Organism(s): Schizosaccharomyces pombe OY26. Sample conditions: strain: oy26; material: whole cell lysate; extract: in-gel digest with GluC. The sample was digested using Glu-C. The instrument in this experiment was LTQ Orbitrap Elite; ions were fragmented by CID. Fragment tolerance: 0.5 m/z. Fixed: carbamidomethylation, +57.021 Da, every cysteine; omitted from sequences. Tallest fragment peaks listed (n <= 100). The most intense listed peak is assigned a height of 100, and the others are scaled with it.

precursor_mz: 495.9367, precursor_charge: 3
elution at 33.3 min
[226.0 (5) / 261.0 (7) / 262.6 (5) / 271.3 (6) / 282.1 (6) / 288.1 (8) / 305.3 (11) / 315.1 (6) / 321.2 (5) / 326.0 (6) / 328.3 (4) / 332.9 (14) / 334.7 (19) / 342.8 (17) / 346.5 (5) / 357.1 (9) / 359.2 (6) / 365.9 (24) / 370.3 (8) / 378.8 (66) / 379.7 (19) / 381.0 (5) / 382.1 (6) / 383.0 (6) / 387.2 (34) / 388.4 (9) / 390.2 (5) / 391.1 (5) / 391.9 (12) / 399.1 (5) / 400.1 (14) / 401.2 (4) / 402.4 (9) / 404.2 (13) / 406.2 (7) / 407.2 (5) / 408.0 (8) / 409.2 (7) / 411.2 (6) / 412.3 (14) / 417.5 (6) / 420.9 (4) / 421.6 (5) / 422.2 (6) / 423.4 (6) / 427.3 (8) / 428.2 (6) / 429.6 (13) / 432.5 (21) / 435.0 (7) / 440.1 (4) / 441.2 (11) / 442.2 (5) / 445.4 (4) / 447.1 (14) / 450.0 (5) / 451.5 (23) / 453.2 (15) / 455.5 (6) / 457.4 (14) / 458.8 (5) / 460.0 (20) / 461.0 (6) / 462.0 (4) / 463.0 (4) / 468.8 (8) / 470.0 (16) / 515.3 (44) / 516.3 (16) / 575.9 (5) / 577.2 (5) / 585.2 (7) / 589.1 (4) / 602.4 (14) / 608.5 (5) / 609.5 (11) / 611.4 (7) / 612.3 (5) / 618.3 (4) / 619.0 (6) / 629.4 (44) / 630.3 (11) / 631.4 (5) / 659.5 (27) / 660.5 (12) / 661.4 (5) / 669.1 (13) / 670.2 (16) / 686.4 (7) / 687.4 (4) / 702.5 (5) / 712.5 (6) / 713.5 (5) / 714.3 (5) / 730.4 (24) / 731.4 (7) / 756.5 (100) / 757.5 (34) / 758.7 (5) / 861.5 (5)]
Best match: RMVQNTPGKRVAE
Probability correct: 0.99
Next best: none in contention
Chemical formula: C61H108N22O19S | Calculated monoisotopic mass: 1484.7882 Da | Matched intensity: 44% | Bond coverage: 8 of 12 | From protein: Homoisocitrate dehydrogenase (lys12, O14104) | Organism: Schizosaccharomyces pombe | Precursor neutral mass: 1484.788 Da | Residues the ladder does not order: R1-M2, K9-A12
Ion assignments: 756.5 = y_7; 378.8 = y_7++; 515.3 = b_4; 629.4 = b_5; 387.2 = b_3; 757.5 = y_7 M+1; 659.5 = y_6; 365.9 = b_6++; 730.4 = b_6; 670.2 = b_12++; 516.3 = b_4 M+1; 602.4 = y_5; 429.6 = y_8++; 660.5 = y_6 M+1; 630.3 = b_5 M+1; 388.4 = b_3 M+1; 288.1 = b_2; 611.4 = b_5-H2O; 731.4 = b_6 M+1